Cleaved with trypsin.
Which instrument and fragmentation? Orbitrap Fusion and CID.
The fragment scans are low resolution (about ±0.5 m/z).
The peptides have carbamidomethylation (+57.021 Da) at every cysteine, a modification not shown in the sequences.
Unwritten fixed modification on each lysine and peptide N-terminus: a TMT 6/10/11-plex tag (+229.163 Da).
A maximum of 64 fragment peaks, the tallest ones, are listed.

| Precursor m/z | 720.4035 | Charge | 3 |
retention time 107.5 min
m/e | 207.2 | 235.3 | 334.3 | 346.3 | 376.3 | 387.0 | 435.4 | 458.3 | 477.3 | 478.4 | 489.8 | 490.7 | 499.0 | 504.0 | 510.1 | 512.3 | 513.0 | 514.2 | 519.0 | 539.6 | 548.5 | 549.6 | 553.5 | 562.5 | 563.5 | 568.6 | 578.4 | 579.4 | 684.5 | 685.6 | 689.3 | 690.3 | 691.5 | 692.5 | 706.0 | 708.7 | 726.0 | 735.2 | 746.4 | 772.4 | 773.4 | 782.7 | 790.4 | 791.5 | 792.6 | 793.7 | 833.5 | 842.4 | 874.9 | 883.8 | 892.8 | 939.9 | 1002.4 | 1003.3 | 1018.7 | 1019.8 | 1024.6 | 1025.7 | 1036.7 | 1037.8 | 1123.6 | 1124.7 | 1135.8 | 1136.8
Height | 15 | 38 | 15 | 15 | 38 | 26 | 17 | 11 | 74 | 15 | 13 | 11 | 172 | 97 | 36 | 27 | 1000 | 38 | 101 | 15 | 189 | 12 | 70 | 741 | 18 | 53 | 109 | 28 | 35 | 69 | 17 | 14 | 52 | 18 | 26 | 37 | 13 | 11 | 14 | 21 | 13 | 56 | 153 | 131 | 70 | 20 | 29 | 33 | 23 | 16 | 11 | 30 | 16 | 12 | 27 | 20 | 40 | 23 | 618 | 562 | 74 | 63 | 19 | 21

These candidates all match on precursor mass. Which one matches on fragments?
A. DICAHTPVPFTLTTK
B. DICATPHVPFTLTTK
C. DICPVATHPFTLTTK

B, namely DICATPHVPFTLTTK.

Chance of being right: 0.99
Fragment matches: y1 = 376.3, y2 = 477.3, y2 isotope = 478.4, b7-H2O++ = 504.0, b7++ = 513.0, y7++ = 519.0, b8-H2O++ = 553.5, b8++ = 562.5, y8++ = 568.6, y3 = 578.4, y3 isotope = 579.4, b10++ = 684.5, y10++ = 685.6, y4 = 691.5, y4 isotope = 692.5, b5-H2O = 772.4, b5-H2O isotope = 773.4, b5 = 790.4, y7-H2O = 1018.7, y7-H2O isotope = 1019.8, b7 = 1024.6, b7 isotope = 1025.7, y7 = 1036.7, b8 = 1123.6, b8 isotope = 1124.7